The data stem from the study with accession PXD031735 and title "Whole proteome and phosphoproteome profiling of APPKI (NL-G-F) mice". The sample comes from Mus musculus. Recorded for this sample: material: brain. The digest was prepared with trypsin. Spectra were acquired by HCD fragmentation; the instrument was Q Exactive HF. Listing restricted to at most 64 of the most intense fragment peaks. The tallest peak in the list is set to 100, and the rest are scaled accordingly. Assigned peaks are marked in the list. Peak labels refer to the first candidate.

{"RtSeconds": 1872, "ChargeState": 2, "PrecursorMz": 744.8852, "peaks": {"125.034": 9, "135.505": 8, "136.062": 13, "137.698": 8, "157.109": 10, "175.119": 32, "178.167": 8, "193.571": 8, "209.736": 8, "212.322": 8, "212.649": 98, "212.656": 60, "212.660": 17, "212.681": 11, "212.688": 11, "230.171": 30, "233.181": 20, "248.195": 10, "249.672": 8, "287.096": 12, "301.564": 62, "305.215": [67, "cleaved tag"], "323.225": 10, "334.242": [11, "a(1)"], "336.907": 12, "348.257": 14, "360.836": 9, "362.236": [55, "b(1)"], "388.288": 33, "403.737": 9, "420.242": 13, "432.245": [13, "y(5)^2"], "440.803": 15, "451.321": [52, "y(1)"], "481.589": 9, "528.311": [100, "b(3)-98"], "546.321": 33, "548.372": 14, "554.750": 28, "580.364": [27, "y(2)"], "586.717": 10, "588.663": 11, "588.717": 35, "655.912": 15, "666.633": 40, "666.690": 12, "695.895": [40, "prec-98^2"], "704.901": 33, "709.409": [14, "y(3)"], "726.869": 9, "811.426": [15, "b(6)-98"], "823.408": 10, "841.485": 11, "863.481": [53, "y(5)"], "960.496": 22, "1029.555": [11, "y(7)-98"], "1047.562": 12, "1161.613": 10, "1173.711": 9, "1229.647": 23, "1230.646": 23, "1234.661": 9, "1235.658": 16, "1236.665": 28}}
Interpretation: [TMTpro]-GPS[Phospho]PGEEK[TMTpro]
Reliability: 0.99
Lower-ranked matches: n/a
PTMs: a TMTpro tag on the N-terminus, phosphorylation on S3 and a TMTpro tag on K8 | Precursor error: +2.7 ppm | Matched intensity: 32% | Bonds covered: 5 of 7 | Protein: Brefeldin A-inhibited guanine nucleotide-exchange protein 3 (Arfgef3, Q3UGY8) | Position in protein: 1734-1741 | Neutral mass: 1487.756 Da